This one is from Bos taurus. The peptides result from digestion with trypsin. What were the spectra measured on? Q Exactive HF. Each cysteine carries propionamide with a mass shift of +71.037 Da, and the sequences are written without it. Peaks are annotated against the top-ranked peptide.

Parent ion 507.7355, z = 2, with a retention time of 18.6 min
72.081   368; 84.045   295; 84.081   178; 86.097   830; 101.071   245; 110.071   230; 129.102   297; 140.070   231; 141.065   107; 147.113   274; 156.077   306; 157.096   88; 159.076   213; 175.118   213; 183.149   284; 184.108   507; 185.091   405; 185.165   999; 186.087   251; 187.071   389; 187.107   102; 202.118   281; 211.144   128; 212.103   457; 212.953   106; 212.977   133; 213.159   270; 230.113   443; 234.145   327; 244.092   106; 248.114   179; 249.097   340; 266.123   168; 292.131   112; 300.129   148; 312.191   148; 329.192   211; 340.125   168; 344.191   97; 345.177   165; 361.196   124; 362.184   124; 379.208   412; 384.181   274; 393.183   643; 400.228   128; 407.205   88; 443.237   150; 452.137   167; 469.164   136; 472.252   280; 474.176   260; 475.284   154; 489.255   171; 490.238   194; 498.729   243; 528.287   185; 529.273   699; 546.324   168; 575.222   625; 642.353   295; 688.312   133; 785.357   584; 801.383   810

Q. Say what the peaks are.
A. y1+ 156.077 | y3+ 300.129 | y4+ 474.176 | y5+ 575.222 | y6+ 688.312 | y7+ 785.357 | y7++ 393.183 | b2+ 230.113 | y7-H2O++ 384.181 | b2-H2O+ 212.103 | a1+ 101.071 | a2+ 202.118 | precursor-H2O++ 498.729 | internal-TPL 312.191 | immonium Q-NH3 84.045 | immonium L/I 86.097 | immonium H 110.071

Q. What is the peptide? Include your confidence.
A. QTPLTCSGH
Estimated probability: 99%
Alternatives: nothing close

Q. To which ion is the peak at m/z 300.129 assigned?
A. The ion at m/z 300.129 is y3+, corresponding to the last 3 residues (SGH), charge 1+.